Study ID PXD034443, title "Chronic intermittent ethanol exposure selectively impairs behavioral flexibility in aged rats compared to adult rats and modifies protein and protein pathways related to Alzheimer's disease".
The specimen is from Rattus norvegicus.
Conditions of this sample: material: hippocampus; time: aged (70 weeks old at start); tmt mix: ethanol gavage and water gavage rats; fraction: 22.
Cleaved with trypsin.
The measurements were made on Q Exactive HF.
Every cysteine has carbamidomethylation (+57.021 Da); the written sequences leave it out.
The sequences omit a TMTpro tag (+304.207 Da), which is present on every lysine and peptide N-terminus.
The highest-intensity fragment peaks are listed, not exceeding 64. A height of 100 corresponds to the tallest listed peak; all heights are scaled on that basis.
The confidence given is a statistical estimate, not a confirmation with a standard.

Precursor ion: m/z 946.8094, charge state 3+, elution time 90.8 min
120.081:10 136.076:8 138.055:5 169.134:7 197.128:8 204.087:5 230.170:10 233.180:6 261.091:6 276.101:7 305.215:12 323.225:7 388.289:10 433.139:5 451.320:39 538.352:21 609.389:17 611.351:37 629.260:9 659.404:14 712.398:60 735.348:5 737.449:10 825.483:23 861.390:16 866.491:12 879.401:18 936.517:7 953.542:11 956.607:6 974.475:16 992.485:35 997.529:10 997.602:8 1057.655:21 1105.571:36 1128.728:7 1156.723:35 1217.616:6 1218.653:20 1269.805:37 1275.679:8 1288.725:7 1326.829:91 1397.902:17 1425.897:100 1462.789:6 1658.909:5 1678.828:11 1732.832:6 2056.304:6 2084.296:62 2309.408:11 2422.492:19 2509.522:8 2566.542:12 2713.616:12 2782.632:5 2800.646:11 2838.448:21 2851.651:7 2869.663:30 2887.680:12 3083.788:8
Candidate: DEGEGSLLLGSMQGYMEQASK, 99%
Formula: C108[13C]14H198N26[15N]4O42S2; Mass error: -0.3 ppm; Intensity explained: 28%; Bonds covered: 14 of 20; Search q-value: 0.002; Organism: Rattus norvegicus; Observed mass: 2837.406 Da
Ions assigned:
136.076: Y immonium
276.101: internal-GSM
305.215: intact tag
451.320: y1
538.352: y2
609.389: y3
735.348: b4
737.449: y4
861.390: b6-H2O
866.491: y5
879.401: b6
974.475: b7-H2O
992.485: b7
997.529: y6
1105.571: b8
1217.616: y8
1218.653: b9
1275.679: b10
1678.828: b14